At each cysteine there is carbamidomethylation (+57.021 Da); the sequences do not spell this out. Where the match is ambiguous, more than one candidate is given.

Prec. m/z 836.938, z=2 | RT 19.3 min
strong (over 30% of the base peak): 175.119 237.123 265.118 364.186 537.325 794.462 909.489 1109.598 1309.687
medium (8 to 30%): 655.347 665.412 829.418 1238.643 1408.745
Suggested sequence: TYVAESLDEKPHKR
Confidence in the match: high
PTMs: none
Molecular formula: C73H117N21O24
Calculated monoisotopic mass: 1671.8580 Da
Intensity explained: 98%
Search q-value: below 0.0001
Precursor neutral mass: 1671.861 Da
Residues the ladder does not order: T1-Y2, S6-L7, P11-K13
Peaks accounted for: y1 at 175.119, y4 at 537.325, y5 at 665.412, y6 at 794.462, y7 at 909.489, y9 at 1109.598, y10 at 1238.643, y11 at 1309.687, y11(2+) at 655.347, y12 at 1408.745, b2 at 265.118, b3 at 364.186, a2 at 237.123

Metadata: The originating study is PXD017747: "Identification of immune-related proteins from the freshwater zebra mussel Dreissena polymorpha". The sample material stems from Dreissena polymorpha. Proteins were cut into peptides with trypsin. Mass spectrometer used: Q Exactive HF.